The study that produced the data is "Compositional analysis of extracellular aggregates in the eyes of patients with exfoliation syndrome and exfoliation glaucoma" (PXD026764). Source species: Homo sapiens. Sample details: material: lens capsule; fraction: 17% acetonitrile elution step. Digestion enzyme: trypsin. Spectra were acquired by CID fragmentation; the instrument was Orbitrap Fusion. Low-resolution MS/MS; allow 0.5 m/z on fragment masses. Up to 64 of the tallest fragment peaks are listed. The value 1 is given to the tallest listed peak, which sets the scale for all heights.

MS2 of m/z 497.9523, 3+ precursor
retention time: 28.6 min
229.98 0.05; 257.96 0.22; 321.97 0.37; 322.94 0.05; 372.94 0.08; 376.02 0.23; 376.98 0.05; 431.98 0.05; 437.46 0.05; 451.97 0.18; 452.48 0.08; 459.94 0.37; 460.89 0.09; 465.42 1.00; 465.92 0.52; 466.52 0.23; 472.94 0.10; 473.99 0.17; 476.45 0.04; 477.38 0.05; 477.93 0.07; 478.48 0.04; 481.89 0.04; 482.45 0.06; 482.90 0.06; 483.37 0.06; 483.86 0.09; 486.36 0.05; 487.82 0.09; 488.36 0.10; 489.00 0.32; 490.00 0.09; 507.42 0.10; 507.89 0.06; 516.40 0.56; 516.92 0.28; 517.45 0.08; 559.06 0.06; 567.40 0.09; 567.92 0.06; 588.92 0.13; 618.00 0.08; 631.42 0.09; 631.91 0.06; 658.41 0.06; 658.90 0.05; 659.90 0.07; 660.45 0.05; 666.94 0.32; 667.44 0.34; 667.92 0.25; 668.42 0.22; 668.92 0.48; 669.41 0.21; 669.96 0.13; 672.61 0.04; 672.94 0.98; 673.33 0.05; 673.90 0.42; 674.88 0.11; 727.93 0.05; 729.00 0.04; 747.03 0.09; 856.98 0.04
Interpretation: no reliable match
Observed mass: 1490.835 Da